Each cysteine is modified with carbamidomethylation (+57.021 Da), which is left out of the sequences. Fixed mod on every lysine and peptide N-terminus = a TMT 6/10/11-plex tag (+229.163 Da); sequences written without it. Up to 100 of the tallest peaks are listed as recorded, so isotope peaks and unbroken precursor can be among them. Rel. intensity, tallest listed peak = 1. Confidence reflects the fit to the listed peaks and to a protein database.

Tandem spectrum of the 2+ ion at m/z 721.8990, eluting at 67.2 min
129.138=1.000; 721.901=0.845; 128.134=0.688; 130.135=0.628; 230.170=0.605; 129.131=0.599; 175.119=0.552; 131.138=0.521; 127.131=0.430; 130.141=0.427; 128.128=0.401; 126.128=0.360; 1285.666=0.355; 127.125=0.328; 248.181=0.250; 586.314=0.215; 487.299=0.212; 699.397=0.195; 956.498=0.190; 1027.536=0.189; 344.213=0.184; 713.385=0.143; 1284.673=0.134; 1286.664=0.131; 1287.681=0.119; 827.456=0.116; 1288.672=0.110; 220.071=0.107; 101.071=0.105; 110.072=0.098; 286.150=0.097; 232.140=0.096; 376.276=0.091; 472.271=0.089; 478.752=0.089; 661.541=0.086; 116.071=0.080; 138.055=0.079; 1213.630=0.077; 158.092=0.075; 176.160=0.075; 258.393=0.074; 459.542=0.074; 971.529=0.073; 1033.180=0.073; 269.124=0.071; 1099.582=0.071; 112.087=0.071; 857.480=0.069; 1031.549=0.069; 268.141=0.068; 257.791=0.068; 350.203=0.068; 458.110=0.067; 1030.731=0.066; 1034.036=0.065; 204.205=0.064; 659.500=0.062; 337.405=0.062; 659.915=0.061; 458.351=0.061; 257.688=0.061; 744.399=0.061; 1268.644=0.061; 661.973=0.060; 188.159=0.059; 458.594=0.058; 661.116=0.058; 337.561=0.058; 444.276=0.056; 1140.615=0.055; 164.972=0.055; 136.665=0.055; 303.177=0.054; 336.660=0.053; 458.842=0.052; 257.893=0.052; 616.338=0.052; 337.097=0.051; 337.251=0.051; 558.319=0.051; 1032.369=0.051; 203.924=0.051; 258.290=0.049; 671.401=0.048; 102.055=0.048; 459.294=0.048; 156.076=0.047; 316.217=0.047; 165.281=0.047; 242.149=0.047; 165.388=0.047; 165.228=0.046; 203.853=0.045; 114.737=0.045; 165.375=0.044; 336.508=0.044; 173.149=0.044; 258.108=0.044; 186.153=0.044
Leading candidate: NQNLQEALQR, secure, 99%
PTMs: only the fixed ones
Molecular formula: C57[13C]4H104N19[15N]O20
Monoisotopic mass: 1441.7840 Da
Explained intensity: 68%
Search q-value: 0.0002
Neutral mass: 1441.783 Da
Order not shown by the fragments: none
Ions assigned: 129.14 = reporter, 721.90 = p++, 128.13 = reporter, 130.14 = reporter, 230.17 = tag ion, 129.13 = reporter, 175.12 = y1, 131.14 = reporter, 127.13 = reporter, 130.14 = reporter, 128.13 = reporter, 126.13 = reporter, 127.13 = reporter, 586.31 = b3, 487.30 = y4, 699.40 = b4, 956.50 = b6, 1027.54 = b7, 344.21 = b1, 713.39 = p-NH3++, 827.46 = b5, 101.07 = Imm-Q, 286.15 = y2-NH3, 472.27 = b2, 158.09 = y1-NH3, 971.53 = y8, 1099.58 = y9, 112.09 = Imm-R-NH3, 857.48 = y7, 744.40 = y6, 444.28 = a2, 1140.62 = b8, 303.18 = y2, 616.34 = y5, 558.32 = a3, 671.40 = a4, 102.06 = Imm-E, 316.22 = a1

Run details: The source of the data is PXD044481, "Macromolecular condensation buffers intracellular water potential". The material is from Mus musculus. Conditions of this sample: material: primary lung fibroblasts; tmt channels: control, hypoosmotic, hyperosmotic, low temperature, high temperature (duplicates) mixed in one run. The enzyme used for digestion was trypsin. These are HCD spectra acquired on Q Exactive.